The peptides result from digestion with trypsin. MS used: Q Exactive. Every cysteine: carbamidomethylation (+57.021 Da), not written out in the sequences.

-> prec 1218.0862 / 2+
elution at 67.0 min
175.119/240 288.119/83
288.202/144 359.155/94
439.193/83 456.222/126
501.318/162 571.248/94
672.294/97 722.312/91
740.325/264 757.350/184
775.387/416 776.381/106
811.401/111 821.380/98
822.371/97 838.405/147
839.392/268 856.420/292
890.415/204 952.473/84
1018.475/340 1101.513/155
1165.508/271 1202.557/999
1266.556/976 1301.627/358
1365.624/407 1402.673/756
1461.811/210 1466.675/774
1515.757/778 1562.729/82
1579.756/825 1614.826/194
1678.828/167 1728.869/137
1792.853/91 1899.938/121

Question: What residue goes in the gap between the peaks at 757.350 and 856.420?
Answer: The separation is 99.070, consistent with valine (V) at residue mass 99.068.

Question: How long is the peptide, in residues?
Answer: 22 amino acid residues.

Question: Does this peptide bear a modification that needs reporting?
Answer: Yes, as follows: oxidation on M14.

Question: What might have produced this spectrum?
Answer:
- ALTDAGNNVLTVTM[Oxidation]QDCNNVIR (prob. 99%)

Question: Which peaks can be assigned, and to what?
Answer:
- y1, 175.12
- y2, 288.20
- y4, 501.32
- y6, 775.39
- y7, 890.42
- y8, 1018.48
- y9, 1165.51
- y10, 1266.56
- y11, 1365.62
- y12, 1466.68
- y13, 1579.76
- y14, 1678.83
- y15, 1792.85
- b8, 757.35
- b9, 856.42
- y9-CH4SO, 1101.51
- y10-CH4SO, 1202.56
- y11-CH4SO, 1301.63
- y12-CH4SO, 1402.67
- y13-CH4SO, 1515.76
- y13-NH3, 1562.73
- y14-CH4SO, 1614.83
- y15-CH4SO, 1728.87
- y17-CH4SO, 1899.94
- b8-NH3, 740.33
- b9-H2O, 838.41
- b9-NH3, 839.39
- b10-NH3, 952.47
- internal-TDA, 288.12